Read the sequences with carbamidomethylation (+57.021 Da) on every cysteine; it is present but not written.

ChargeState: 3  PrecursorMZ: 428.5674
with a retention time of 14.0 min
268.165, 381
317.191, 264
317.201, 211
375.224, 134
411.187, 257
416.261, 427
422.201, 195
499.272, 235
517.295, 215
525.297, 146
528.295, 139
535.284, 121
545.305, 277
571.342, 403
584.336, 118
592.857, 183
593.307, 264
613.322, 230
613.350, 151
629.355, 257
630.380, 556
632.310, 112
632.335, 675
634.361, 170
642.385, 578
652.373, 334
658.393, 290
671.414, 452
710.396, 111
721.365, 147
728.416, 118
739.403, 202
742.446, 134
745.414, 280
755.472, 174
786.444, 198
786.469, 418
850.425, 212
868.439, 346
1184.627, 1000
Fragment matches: y3 (317.191), y4 (416.261), y5 (545.305), y6 (632.335), y7 (745.414), y11 (1184.627), b4 (411.187), b6 (652.373), b7 (739.403), b8 (868.439), b6-H2O (634.361), b8-H2O (850.425), a3 (268.165)
Match: VD(-18.01)VDKLSEVAAR
Conf.: 45%
Alternative assignments: VDVD(-18.01)KLSEVAAR (prob. 45%)
Localization is not certain.
Measured neutral mass: 1282.680 Da

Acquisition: Enzyme used for proteolysis: trypsin. The instrument was autoflex, and the fragmentation method was CID.